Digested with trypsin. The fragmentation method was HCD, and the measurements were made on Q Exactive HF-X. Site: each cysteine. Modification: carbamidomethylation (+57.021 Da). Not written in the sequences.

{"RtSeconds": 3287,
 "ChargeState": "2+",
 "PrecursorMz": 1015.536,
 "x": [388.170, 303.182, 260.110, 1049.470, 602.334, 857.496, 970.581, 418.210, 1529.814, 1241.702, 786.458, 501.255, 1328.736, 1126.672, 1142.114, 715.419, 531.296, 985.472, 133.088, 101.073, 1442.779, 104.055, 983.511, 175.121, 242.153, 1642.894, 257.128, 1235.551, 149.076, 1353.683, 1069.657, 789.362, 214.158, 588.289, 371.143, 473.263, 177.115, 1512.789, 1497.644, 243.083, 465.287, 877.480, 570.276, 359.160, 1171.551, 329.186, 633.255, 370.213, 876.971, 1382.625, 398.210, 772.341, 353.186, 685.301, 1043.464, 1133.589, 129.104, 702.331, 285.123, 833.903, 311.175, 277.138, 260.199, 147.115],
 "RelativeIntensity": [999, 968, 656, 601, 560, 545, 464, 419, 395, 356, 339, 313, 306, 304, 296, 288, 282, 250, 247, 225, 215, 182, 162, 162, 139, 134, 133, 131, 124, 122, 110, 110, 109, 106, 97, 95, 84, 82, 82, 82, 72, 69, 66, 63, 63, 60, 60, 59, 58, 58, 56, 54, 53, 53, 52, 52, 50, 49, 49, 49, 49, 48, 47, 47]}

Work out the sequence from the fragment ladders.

Taking the precursor at m/z 1015.536 with its charge of 2+, we get a neutral mass of 2029.057 Da.

Take water plus a proton (19.018) as the start and read the y series from the C-terminus:
y1 175.121: +156.103 = R
y2 303.182: +128.061 = Q
y3 418.210: +115.028 = D
y4 531.296: +113.086 = L/I
y5 602.334: +71.038 = A
y6 715.419: +113.085 = L/I
y7 786.458: +71.039 = A
y8 857.496: +71.038 = A
y9 970.581: +113.085 = L/I
y10 1069.657: +99.076 = V
y11 1126.672: +57.015 = G
y12 1241.702: +115.030 = tentatively D
y13 1328.736: +87.034 = S
y14 1442.779: +114.043 = N
y15 1529.814: +87.035 = S
y16 1642.894: +113.080 = L/I
How far from the last y ion to MH+? 387.17 = a gap (residues unknown)

b ladder, read from the N-terminal end, beginning with a proton (1.007):
b2 260.110: +259.103 = a gap (could be C(+57.02) + V, or M + Q, in either order)
b3 388.170: +128.060 = Q
b4 501.255: +113.085 = L/I
b5 588.289: +87.034 = S
b6 702.331: +114.042 = N
b7 789.362: +87.031 = S

Partial sequence: <259.103>QLSNS<115.030>GVLAALALDQR. Each L may be isoleucine.

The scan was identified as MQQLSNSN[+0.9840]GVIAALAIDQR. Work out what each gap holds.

- MQ: calculated 259.099, observed 259.103
- N[+0.9840]: calculated 115.027, observed 115.030
The whole peptide comes to 2029.026 Da, against 2029.057 measured.

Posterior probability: 99%
Assignments: [(101.07, "imm. Q"), (104.06, "imm. M"), (175.12, "y1"), (214.16, "internal QL-CO"), (242.15, "internal QL"), (243.08, "b2-NH3"), (257.13, "internal QQ"), (260.11, "b2"), (303.18, "y2"), (311.18, "internal QLS-H2O"), (329.19, "internal QLS"), (359.16, "internal SN[+0.9840]GV"), (370.21, "internal QQL"), (371.14, "b3-NH3"), (388.17, "b3"), (418.21, "y3"), (473.26, "a4"), (501.26, "b4"), (531.30, "y4"), (570.28, "b5-H2O"), (588.29, "b5"), (602.33, "y5"), (685.30, "b6-NH3"), (702.33, "b6"), (715.42, "y6"), (772.34, "b7-NH3"), (786.46, "y7"), (789.36, "b7"), (857.50, "y8"), (876.97, "y17-H2O^2"), (877.48, "y17-H2O^2+i"), (970.58, "y9"), (1043.46, "b10-NH3"), (1069.66, "y10"), (1126.67, "y11"), (1241.70, "y12"), (1328.74, "y13"), (1442.78, "y14"), (1512.79, "y15-NH3"), (1529.81, "y15"), (1642.89, "y16")]